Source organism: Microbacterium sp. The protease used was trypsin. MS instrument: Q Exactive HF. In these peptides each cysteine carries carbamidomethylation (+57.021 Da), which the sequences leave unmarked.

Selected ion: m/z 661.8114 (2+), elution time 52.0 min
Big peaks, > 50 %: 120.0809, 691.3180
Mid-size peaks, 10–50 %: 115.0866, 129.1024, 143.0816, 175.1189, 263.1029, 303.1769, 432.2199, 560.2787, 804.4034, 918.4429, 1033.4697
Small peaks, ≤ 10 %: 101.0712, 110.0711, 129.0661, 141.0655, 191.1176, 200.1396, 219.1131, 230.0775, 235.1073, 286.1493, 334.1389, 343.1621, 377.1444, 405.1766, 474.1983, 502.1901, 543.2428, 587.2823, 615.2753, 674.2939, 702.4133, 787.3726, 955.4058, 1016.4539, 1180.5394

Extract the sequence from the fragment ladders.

The neutral mass of the precursor (m/z 661.8114, 2+) is 1321.608 Da.

From a start of water plus a proton (19.018), the y ions read from the C-terminal end:
y1 175.1189: +156.1011 = R
y2 303.1769: +128.0580 = Q
y3 432.2199: +129.0430 = E
y4 560.2787: +128.0588 = Q
y5 691.3180: +131.0393 = M
y6 804.4034: +113.0854 = L/I
y7 918.4429: +114.0395 = N
y8 1033.4697: +115.0268 = D
y9 1180.5394: +147.0697 = F
Going from the last y ion to the whole peptide (MH+): 142.08 = perhaps A + A

b ions read from the N-terminal end; the starting point is a proton (1.007):
b2 143.0816: +142.0743 = perhaps A + A
b4 405.1766: +262.0950 = maybe D + F, or M + M; order not shown

These steps get as far as [142.0743]FDNLMQEQR, leaving the gaps open. I and L are not distinguished.

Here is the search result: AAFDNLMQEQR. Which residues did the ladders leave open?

Gap 142.0743 -> AA (142.074)
Its calculated mass is 1321.608 Da, and the precursor gives 1321.608.

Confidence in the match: almost certain, 99%
Ion assignments: immonium Q = 101.0712, a2 = 115.0866, immonium F = 120.0809, b2 = 143.0816, y1 = 175.1189, AF-CO internal = 191.1176, AF internal = 219.1131, DN internal = 230.0775, FD-CO internal = 235.1073, FD internal = 263.1029, y2-NH3 = 286.1493, y2 = 303.1769, AFD internal = 334.1389, DNL internal = 343.1621, FDN internal = 377.1444, b4 = 405.1766, y3 = 432.2199, DNLM internal = 474.1983, b5-NH3 = 502.1901, y4 = 560.2787, b6-NH3 = 615.2753, y5-NH3 = 674.2939, y5 = 691.3180, y6-NH3 = 787.3726, y6 = 804.4034, y7 = 918.4429, y8-NH3 = 1016.4539, y8 = 1033.4697, y9 = 1180.5394